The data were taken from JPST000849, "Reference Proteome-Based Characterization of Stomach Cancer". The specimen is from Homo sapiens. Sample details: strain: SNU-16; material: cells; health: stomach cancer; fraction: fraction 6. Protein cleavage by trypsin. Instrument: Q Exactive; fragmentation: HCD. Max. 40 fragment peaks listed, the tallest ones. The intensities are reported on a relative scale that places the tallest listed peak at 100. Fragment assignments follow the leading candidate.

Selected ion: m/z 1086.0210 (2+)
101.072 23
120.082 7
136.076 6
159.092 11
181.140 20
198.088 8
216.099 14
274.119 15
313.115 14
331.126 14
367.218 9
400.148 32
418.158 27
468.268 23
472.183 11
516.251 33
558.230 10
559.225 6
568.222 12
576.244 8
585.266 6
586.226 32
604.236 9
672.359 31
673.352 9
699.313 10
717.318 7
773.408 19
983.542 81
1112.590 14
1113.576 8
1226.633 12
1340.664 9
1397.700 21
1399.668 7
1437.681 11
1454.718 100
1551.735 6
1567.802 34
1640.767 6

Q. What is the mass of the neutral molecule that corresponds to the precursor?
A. Neutral mass: 2170.027 Da; formula: (m/z − 1.00728) × 2.

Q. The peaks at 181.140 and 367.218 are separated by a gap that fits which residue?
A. The gap is 186.078, which matches tryptophan (W), residue mass 186.079.

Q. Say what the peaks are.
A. 101.07 Q immonium | 120.08 F immonium | 159.09 W immonium | 181.14 y1 | 198.09 internal-SQ-H2O | 216.10 internal-SQ | 274.12 internal-SW | 313.12 b3-H2O | 331.13 b3 | 367.22 y2 | 400.15 b4-H2O | 418.16 b4 | 468.27 y3 | 576.24 a5 | 586.23 b5-H2O | 604.24 b5 | 672.36 y5 | 699.31 b6-H2O | 717.32 b6 | 773.41 y6 | 983.54 y8 | 1112.59 y9 | 1226.63 y10 | 1340.66 y11 | 1397.70 y12 | 1437.68 y13-NH3 | 1454.72 y13 | 1567.80 y14

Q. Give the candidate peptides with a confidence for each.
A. {"DSQSWIGGNNEPLTGFTWR(+6)": 0.99}

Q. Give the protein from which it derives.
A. Atlastin-2 (ATL2, Q8NHH9), residues 122 to 140.

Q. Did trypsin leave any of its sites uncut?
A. No missed cleavages.

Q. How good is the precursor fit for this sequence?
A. Expected m/z 1086.0160; deviation +4.6 ppm.